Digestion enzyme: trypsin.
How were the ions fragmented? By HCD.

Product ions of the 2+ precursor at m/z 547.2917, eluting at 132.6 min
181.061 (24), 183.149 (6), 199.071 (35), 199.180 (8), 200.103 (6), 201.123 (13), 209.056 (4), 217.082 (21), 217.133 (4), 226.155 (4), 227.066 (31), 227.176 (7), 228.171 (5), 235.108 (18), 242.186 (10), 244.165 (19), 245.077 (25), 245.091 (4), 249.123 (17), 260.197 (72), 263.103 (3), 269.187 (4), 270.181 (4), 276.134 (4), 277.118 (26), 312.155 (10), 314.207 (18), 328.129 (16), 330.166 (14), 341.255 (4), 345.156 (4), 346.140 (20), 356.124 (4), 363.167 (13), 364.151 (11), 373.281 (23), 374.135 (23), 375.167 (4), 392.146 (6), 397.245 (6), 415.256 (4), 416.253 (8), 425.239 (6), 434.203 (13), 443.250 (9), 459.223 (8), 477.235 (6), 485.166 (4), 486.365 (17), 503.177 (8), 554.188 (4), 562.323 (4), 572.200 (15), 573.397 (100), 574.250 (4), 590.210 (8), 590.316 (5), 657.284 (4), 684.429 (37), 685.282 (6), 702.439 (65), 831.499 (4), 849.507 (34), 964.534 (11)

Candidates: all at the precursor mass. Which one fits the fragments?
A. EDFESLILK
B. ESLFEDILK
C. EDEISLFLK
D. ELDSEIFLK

Option A, EDFESLILK.

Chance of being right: 99%
Annotated peaks: 199.180 is internal LI-CO | 201.123 is internal SL | 217.082 is a2 | 227.066 is b2-H2O | 227.176 is internal LI | 235.108 is internal DF-CO | 242.186 is y2-H2O | 245.077 is b2 | 249.123 is internal FE-CO | 260.197 is y2 | 263.103 is internal DF | 277.118 is internal FE | 312.155 is internal ESL-H2O | 314.207 is internal SLI | 330.166 is internal ESL | 364.151 is a3 | 373.281 is y3 | 374.135 is b3-H2O | 392.146 is b3 | 416.253 is y7-H2O^2 | 443.250 is internal ESLI | 477.235 is internal FESL | 486.365 is y4 | 503.177 is b4-H2O | 573.397 is y5 | 590.210 is b5-H2O | 684.429 is y6-H2O | 702.439 is y6 | 831.499 is y7-H2O | 849.507 is y7 | 964.534 is y8